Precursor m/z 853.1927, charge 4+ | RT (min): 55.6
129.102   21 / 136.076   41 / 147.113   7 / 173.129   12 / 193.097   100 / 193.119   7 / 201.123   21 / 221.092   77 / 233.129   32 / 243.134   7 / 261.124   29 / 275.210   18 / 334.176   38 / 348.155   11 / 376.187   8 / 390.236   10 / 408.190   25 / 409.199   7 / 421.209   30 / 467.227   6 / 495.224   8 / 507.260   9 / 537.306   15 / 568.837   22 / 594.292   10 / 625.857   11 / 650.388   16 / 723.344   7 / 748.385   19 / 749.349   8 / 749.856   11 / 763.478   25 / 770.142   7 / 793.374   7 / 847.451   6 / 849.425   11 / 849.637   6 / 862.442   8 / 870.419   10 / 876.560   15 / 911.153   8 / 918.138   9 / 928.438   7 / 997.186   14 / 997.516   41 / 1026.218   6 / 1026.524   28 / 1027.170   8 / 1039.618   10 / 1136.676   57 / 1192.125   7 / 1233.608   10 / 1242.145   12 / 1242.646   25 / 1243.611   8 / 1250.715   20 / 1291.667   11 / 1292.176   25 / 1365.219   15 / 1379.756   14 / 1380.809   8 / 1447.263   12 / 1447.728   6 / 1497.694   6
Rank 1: GYLSPYFVTDSEKMVAELENPYILLFDKK [99%]
PTMs: none
Molecular formula: C160H241N33O47S
Monoisotopic mass: 3408.7203 Da
Precursor mass error: +6.3 ppm
Share of listed intensity explained: 77%
Bonds covered: 17 of 28
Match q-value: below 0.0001
Taxon: Cellulophaga lytica
Neutral mass: 3408.742 Da
Residues whose order the peaks leave open: G1-Y2, P5-Y6, T9-L18
Peaks accounted for: y1-H2O at 129.102; imm(Y) at 136.076; y1 at 147.113; LS-CO internal at 173.129; a2 at 193.097; LS internal at 201.123; b2 at 221.092; PY-CO internal at 233.129; EL internal at 243.134; PY internal at 261.124; y2 at 275.210; b3 at 334.176; SPY internal at 348.155; LFD internal at 376.187; y3 at 390.236; PYF internal at 408.190; b4 at 421.209; SPYF internal at 495.224; PYFV internal at 507.260; y4 at 537.306; y9 2+ at 568.837; y10 2+ at 625.857; y5 at 650.388; y6 at 763.478; y7 at 876.560; y25 3+ at 997.186; y25 3+ isotope at 997.516; y8 at 1039.618; y9 at 1136.676; y21 2+ at 1242.145; y21 2+ isotope at 1242.646; y10 at 1250.715; y22 2+ at 1291.667; y22 2+ isotope at 1292.176; y23 2+ at 1365.219; y11 at 1379.756

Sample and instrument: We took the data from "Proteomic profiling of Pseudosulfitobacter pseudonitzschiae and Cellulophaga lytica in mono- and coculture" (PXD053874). The study covers Cellulophaga lytica and Pseudosulfitobacter pseudonitzschiae. Sample conditions: material: cells from agar colonies; medium: RMAR agar (1.2% agar). The protein sample was treated with trypsin for digestion. How were the spectra acquired? On Orbitrap Exploris 480, using HCD.